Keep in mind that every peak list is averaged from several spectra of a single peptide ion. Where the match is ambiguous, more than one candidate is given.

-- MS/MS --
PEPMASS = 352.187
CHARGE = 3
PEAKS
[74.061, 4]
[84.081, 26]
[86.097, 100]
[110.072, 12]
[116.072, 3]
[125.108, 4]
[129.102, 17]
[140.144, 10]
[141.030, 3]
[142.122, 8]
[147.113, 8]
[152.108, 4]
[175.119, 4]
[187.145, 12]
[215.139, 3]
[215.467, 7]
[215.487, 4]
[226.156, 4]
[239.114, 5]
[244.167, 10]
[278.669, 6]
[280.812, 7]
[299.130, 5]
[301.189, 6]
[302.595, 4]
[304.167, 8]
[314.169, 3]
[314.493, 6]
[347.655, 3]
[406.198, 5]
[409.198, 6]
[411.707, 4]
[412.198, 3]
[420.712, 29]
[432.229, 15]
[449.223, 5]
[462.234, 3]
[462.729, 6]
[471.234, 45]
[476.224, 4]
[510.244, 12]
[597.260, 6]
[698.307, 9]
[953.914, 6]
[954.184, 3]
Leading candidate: LTHRDMGPK
Confidence: secure, 99%
Alternatives: n/a
Modified residues: none
Formula: C44H75N15O13S
Share of listed intensity explained: 76%
Backbone bonds with an ion: 6 of 8
From protein: Catalase-peroxidase (katG, P13029)
Location: 411-419
Protein's organism: Escherichia coli
Peak labels: 147.113 (y1), 74.061 (y1++), 244.167 (y2), 301.189 (y3), 432.229 (y4), 420.712 (y7++), 280.812 (y7+++), 471.234 (y8++), 314.493 (y8+++), 215.139 (b2), 406.198 (b7++), 129.102 (y1-H2O), 226.156 (y2-H2O), 411.707 (y7-H2O++), 412.198 (y7-NH3++), 462.234 (y8-H2O++), 462.729 (y8-NH3++), 187.145 (a2), 239.114 (int. TH), 409.198 (int. HRD), 510.244 (int. THRD), 84.081 (K-NH3 immonium), 86.097 (L/I immonium), 110.072 (H immonium)

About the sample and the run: Species of origin: Escherichia coli. Fragmentation was done with HCD.